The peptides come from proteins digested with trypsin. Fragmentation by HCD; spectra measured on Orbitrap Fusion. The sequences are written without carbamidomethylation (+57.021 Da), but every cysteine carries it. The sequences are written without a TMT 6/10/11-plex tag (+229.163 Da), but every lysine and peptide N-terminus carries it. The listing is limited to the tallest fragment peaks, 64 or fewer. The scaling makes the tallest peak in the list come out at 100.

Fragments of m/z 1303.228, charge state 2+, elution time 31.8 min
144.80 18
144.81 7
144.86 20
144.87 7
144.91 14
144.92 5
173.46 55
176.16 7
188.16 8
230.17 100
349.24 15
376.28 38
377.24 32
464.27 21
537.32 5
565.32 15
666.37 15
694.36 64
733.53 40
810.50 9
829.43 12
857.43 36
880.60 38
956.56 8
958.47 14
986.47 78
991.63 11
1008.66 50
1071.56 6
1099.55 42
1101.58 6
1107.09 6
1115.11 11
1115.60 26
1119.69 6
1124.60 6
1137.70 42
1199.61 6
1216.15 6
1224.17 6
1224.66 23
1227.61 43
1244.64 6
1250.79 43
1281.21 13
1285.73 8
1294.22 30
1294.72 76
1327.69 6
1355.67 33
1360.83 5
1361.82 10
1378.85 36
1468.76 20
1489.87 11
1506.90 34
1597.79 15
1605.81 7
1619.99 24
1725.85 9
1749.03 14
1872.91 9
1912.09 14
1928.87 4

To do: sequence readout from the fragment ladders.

A neutral mass of 2604.441 Da follows from the precursor at m/z 1303.228 with charge 2+.

y ladder, read from the C-terminal end, beginning with water plus a proton (19.018):
y1 376.28: +357.26 = K(+229.16)
y2 733.53: +357.25 = K(+229.16)
y3 880.60: +147.07 = F
y4 1008.66: +128.06 = Q
y5 1137.70: +129.04 = E
y6 1250.79: +113.09 = L/I
y7 1378.85: +128.06 = Q
y8 1506.90: +128.05 = Q
y9 1619.99: +113.09 = L/I
y10 1749.03: +129.04 = E
y11 1912.09: +163.06 = Y
Remaining mass between the last y ion and MH+: 693.36 = an unassigned stretch

b ladder as read from the N-terminus, with a proton (1.007) as the base:
b1 377.24: +376.23 = F with the terminal +229.16
b2 464.27: +87.03 = S
b3 565.32: +101.05 = T
b4 694.36: +129.04 = E
b5 857.43: +163.07 = Y
b6 986.47: +129.04 = E
b7 1099.55: +113.08 = L/I
b8 1227.61: +128.06 = Q
b9 1355.67: +128.06 = Q
b10 1468.76: +113.09 = L/I
b11 1597.79: +129.03 = E
b12 1725.85: +128.06 = Q
b13 1872.91: +147.06 = F
Step from the last b ion to MH+ less water: 714.53 = maybe K(+229.16) + K(+229.16)

For the matched peptide, FSTEYELQQLEQFKK, the calculated mass is 2604.441 Da. These steps cannot tell L from I.

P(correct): 0.99
Interpreted peaks: 230.17 tag ion, 986.47 b6, 1294.72 p-17^2, 694.36 b4, 1008.66 y4, 1227.61 b8, 1250.79 y6, 1137.70 y5, 1099.55 b7, 733.53 y2, 880.60 y3, 376.28 y1, 857.43 b5, 1378.85 y7, 1506.90 y8, 1355.67 b9, 377.24 b1, 1294.22 p-18^2, 1619.99 y9, 464.27 b2, 1468.76 b10, 565.32 b3, 349.24 a1, 666.37 a4, 1597.79 b11, 958.47 a6, 1749.03 y10, 1912.09 y11, 829.43 a5, 1115.11 y14^2, 991.63 y4-17, 1489.87 y8-17, 1361.82 y7-17, 1725.85 b12, 810.50 y9^2, 1872.91 b13, 956.56 y11^2, 1199.61 a8, 1071.56 a7, 1119.69 y5-18, 537.32 a3, 1360.83 y7-18